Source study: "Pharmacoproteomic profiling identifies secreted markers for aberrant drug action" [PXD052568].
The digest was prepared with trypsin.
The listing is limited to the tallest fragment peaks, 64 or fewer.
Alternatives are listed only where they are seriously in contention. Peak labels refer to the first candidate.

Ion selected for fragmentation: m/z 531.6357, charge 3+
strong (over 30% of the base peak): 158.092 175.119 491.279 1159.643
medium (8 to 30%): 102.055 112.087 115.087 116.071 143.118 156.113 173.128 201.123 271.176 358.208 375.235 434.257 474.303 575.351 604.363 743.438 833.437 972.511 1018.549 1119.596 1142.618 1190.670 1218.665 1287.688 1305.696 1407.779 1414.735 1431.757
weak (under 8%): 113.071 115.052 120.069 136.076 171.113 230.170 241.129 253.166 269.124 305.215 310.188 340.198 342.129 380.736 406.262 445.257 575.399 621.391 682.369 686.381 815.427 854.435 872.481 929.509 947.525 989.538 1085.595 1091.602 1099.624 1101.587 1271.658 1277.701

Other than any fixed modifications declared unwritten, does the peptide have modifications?
Yes, it is modified: a TMTpro tag on the N-terminus.

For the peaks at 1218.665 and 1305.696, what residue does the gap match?
Subtraction gives 87.031, which matches the residue mass of serine (S) (87.032).

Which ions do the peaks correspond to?
imm. E	102.055
imm. R-17	112.087
GI-28 internal	143.118
y1-17	158.092
GI internal	171.113
TV-28 internal	173.128
y1	175.119
TV internal	201.123
y2-17	271.176
tag ion	305.215
y3-17	358.208
y3	375.235
b4^2	380.736
a1	406.262
b1	434.257
b5^2	445.257
y4	474.303
b2	491.279
y5	575.351
b3	604.363
y6-18	686.381
b4-17	743.438
y7-18	815.427
y7	833.437
b5-17	872.481
y8-17	972.511
y8	989.538
b6	1018.549
y9-17	1085.595
a7	1091.602
b7-18	1101.587
b7	1119.596
y10-17	1142.618
y10	1159.643
a8	1190.670
b8	1218.665
a9	1277.701
b9-18	1287.688
b9	1305.696

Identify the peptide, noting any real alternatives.
[+304.2071]-EGIREETVSLR
Probability: 99%
Other possibilities: none in contention

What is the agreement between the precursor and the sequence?
Theoretical m/z 531.6358; mass error -0.1 ppm.

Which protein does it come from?
Proteasome subunit beta type-1 (PSMB1, P20618), residues 229 to 239.